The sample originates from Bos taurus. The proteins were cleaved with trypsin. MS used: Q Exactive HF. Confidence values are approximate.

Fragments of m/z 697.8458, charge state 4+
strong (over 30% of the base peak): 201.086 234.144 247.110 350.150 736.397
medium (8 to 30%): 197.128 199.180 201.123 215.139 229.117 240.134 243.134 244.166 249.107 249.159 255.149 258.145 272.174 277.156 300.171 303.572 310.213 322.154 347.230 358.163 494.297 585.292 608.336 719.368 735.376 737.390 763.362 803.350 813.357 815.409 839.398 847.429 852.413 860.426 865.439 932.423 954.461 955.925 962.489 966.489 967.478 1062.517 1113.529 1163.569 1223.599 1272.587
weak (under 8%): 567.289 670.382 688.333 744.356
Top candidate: AETGKCPVLYWLSGLTCTEQNFISK
Conf.: probable
Formula: C125H194N30O38S2
Calculated monoisotopic mass: 2787.3612 Da
Precursor error: -2.5 ppm
Cleavages seen: 9 of 24
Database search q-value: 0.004
Species: Bos taurus
Fragment matches: 201.086 = b(2), 234.144 = y(2), 240.134 = internal LSG-H2O, 258.145 = internal LSG, 310.213 = internal PVL, 347.230 = y(3), 494.297 = y(4), 608.336 = y(5), 719.368 = y(6)-NH3, 736.397 = y(6), 847.429 = y(7)-H2O, 865.439 = y(7), 966.489 = y(8), 1062.517 = b(10)